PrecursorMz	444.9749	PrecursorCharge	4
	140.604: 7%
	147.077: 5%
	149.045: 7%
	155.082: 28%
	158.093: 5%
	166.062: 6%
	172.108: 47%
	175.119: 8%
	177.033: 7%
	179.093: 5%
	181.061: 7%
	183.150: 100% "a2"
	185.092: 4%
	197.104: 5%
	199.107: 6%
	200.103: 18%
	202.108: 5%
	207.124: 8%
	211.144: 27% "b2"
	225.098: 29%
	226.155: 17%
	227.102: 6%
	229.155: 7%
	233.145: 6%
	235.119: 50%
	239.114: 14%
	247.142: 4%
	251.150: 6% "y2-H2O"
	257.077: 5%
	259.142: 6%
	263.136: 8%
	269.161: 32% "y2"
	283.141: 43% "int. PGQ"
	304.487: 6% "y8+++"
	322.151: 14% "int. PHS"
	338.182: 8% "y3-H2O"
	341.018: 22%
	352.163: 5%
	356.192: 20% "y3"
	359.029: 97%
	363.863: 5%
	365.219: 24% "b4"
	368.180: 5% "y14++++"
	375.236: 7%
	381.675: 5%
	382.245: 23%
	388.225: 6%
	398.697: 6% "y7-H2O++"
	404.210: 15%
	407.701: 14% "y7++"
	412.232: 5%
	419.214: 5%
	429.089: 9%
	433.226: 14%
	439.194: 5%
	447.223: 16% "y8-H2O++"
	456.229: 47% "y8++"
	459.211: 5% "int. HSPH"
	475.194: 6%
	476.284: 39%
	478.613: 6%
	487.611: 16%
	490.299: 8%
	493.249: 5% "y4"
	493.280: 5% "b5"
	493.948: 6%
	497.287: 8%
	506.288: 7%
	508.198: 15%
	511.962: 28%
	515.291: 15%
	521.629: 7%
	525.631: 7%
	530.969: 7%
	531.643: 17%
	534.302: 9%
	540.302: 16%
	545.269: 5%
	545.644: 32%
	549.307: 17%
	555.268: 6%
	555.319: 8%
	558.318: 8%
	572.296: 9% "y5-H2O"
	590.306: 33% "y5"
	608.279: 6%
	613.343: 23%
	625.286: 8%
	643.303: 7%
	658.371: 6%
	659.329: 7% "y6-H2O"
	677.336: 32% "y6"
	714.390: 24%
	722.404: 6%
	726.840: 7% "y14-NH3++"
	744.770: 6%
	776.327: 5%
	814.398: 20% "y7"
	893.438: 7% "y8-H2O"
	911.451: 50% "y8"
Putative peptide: PLPGQSSAQPHSPHSHL [99%]
Calculated mass: 1775.8703 Da
Precursor mass error: +0.1 ppm
Matched intensity: 37%
Bond coverage: 11 of 16
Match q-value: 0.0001
Protein: Aladin (Aaas, P58742)
Protein positions: 530-546

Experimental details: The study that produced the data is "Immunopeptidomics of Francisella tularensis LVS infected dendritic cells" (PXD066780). No digest: the peptides were measured without adding a protease. The mass spectrometer used for acquisition was Q Exactive.